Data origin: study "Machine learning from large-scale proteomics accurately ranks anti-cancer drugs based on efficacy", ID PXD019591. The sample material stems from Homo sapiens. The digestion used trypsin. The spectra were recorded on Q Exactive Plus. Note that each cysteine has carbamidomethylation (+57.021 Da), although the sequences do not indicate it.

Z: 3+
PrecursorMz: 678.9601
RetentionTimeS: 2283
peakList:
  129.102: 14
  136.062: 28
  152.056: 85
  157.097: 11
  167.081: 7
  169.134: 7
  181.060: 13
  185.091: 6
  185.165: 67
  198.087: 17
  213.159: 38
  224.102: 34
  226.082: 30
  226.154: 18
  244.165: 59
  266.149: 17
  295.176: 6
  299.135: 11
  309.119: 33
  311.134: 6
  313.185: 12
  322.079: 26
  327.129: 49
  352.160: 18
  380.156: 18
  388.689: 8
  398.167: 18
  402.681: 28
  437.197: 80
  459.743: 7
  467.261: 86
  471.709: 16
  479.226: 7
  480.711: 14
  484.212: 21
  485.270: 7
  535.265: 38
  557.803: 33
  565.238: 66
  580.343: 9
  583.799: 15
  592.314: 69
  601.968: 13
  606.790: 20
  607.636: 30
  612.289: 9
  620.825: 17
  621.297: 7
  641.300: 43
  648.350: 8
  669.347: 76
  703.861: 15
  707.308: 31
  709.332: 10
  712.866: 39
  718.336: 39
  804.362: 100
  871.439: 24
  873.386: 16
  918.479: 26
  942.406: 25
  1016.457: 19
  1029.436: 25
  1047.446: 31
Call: unassigned
Precursor neutral mass: 2033.858 Da